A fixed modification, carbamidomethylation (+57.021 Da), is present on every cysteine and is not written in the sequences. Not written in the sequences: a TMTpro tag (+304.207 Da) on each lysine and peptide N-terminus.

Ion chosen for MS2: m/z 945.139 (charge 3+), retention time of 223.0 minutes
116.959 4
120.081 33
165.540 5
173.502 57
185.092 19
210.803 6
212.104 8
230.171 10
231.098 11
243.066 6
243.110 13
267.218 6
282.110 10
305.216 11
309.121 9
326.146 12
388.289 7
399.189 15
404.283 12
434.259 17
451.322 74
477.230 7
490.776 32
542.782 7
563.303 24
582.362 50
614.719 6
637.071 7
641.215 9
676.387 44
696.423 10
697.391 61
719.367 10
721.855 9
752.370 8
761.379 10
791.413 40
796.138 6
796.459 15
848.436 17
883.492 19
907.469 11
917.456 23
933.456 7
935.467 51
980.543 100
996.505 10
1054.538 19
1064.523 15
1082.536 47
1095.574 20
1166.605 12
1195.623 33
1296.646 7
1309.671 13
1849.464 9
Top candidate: EELN(+0.98)GSFLNQTEADPSVDMK (confidence 99%)
Molecular formula: C109[13C]14H195N25[15N]4O44S
Explained intensity: 75%
Cleavages seen: 17 of 19
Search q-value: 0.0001
Neutral mass: 2832.395 Da
Order not shown by the fragments: Q10-E12
Annotation: {"imm. F": 120.081, "int PS": 185.092, "int TE": 231.098, "int NQ": 243.110, "cleaved tag": 305.216, "int DPSV": 399.189, "b1": 434.259, "y1": 451.322, "y6(2+)": 490.776, "b2": 563.303, "y2": 582.362, "b3": 676.387, "y3": 697.391, "b4": 791.413, "y4": 796.459, "b5": 848.436, "y5": 883.492, "a6": 907.469, "b6-H2O": 917.456, "b6": 935.467, "y6": 980.543, "a7": 1054.538, "b7-H2O": 1064.523, "b7": 1082.536, "y7": 1095.574, "y8": 1166.605, "b8": 1195.623, "b9": 1309.671}

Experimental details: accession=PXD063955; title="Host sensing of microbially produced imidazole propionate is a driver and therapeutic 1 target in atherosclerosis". Sample organism: Mus musculus. Proteins were cut into peptides with trypsin. Note that the data were acquired on Orbitrap Fusion with HCD fragmentation.